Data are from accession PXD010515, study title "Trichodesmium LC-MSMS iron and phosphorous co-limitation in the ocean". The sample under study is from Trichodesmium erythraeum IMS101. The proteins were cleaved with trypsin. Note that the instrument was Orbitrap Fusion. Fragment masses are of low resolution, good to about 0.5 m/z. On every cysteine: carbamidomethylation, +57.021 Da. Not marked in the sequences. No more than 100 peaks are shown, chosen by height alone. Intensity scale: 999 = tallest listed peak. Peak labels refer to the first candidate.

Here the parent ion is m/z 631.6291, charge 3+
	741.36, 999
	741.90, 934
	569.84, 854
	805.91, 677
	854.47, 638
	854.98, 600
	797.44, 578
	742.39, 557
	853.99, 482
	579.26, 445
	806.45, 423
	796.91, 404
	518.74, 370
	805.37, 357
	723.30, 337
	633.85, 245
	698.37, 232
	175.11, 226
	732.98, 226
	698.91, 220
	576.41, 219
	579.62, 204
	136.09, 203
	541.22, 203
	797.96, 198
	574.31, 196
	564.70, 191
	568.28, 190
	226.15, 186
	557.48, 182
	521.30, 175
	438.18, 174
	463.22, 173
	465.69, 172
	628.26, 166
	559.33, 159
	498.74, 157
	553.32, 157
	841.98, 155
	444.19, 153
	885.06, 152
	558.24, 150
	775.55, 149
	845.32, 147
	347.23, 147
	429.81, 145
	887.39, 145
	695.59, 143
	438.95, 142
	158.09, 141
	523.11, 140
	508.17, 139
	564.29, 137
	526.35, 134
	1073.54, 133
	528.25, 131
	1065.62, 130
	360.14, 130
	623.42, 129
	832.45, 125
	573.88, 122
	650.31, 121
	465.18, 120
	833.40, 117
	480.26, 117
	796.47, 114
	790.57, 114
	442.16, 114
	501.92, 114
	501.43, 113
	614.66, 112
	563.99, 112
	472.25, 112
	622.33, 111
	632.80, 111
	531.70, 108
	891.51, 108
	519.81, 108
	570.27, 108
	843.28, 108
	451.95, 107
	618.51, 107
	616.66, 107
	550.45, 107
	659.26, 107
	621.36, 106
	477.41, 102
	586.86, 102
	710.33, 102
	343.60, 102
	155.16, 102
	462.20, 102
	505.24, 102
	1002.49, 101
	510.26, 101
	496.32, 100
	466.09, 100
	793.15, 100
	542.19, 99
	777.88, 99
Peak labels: 175.11 y1, 508.17 y4, 579.26 y5, 650.31 y6, 518.74 y9(2+), 576.41 y10(2+), 741.36 y13(2+), 805.37 y14(2+), 853.99 y15(2+), 569.84 y15(3+), 628.26 b6, 622.33 b11(2+), 136.09 imm. Y
Suggested sequence: GEPQSENDRTEAALGYR, probability 99%
Mods: none
Elemental formula: C77H121N25O31
Mass error: -0.3 ppm
Species: Trichodesmium erythraeum
Precursor neutral mass: 1891.865 Da
Residues whose order the peaks leave open: G1-E2, S5-E6, R9-E11, L14-Y16